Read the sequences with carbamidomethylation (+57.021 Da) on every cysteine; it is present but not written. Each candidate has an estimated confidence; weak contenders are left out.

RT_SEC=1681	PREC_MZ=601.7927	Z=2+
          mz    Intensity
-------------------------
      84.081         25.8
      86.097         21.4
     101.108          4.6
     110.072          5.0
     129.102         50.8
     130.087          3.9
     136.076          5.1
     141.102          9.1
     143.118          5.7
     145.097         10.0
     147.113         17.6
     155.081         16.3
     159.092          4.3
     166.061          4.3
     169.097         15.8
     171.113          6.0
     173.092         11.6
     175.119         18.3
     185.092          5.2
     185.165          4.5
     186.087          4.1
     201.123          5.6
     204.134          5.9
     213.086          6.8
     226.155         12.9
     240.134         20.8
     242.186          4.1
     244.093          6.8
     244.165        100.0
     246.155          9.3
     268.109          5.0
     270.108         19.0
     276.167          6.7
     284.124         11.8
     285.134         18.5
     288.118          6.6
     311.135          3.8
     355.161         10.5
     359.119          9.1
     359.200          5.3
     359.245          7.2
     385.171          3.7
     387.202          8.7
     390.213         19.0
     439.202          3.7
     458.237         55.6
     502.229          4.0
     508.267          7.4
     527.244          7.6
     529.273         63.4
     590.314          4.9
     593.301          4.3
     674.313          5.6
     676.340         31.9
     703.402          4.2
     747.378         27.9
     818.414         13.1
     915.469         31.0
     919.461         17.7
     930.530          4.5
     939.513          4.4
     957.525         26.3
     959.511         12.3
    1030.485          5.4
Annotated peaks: 175.119 y1 | 246.155 y2 | 529.273 y5 | 676.340 y6 | 747.378 y7 | 818.414 y8 | 915.469 y9 | 458.237 y9++ | 1030.485 y10 | 173.092 b2 | 288.118 b3 | 385.171 b4 | 527.244 b6 | 674.313 b7 | 155.081 b2-H2O | 270.108 b3-H2O | 145.097 a2 | 240.134 int(PAA) | 284.124 int(DPA) | 355.161 int(DPAA) | 387.202 int(PAAF)
Possible identities:
#1 ATDPAAFPGEAR, probability 99%
Modified residues: none
Formula: C52H79N15O18
Calculated monoisotopic mass: 1201.5728 Da
Error: -1.6 ppm
From protein: Uncharacterized protein C1orf159 (C1orf159, Q96HA4)
Organism: Homo sapiens
Precursor neutral mass: 1201.571 Da
Order taken from the database: A1-T2, P8-E10

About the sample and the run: Sampled organism(s): Homo sapiens. The sample: strain: HEK293T; material: TRIM72-bound microvesicle fraction (size exclusion chromatography); genotype: overexpression of 2xStrep-tagged human TRIM72; time: 48 h after transfection; extract: streptactin affinity purification and size exclusion fraction, FASP digest. Protease: trypsin. Fragmentation was carried out by HCD, with Q Exactive as the instrument.